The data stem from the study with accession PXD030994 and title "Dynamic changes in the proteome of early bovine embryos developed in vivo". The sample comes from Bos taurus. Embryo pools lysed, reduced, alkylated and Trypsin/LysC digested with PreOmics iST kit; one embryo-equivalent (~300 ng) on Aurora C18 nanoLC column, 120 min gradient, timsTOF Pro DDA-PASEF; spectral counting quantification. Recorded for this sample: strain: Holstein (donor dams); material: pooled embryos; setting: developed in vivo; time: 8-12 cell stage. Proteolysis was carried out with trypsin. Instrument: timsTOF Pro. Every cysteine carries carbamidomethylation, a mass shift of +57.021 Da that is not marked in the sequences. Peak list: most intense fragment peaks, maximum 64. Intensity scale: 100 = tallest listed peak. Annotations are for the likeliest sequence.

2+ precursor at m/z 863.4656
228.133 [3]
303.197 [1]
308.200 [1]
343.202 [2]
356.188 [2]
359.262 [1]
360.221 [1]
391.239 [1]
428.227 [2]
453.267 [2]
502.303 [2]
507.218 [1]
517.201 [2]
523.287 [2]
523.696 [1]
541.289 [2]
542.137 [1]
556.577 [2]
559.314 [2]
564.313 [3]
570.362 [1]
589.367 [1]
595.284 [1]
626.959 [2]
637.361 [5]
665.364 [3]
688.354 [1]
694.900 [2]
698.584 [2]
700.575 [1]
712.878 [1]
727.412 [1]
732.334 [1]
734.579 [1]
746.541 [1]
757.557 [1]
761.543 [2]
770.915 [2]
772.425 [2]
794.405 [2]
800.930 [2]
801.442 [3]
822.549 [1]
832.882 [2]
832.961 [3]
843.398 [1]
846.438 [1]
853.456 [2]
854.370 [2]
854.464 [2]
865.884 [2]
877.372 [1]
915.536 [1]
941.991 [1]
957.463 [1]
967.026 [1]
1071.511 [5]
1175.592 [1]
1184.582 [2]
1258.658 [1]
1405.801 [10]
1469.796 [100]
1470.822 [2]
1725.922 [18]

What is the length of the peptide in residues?
19 residues.

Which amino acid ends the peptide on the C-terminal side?
Lysine [K].

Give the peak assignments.
internal-AGV: 228.13
y3: 303.20
y4-NH3: 343.20
y4: 360.22
y6: 502.30
y7: 559.31
b7: 564.31
a8: 637.36
b8: 665.36
y8: 688.35
y16^2: 770.92
y9: 801.44
precursor-H2O^2: 854.46
y13-NH3: 1258.66
y15-CH4SO: 1405.80
y15: 1469.80

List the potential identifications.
{"GAGAPPLTM[Oxidation]LLEGAAGVGK": 0.99}

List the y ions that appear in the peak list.
y3, y4, y6, y7, y8, y9, y15 and y16.

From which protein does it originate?
NLR family pyrin domain containing 13 (NLRP13, G3MYV6), residues 171 to 189.

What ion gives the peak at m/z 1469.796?
m/z 1469.796: y15, the last 15 residues (PPLTMLLEGAAGVGK), charge 1+.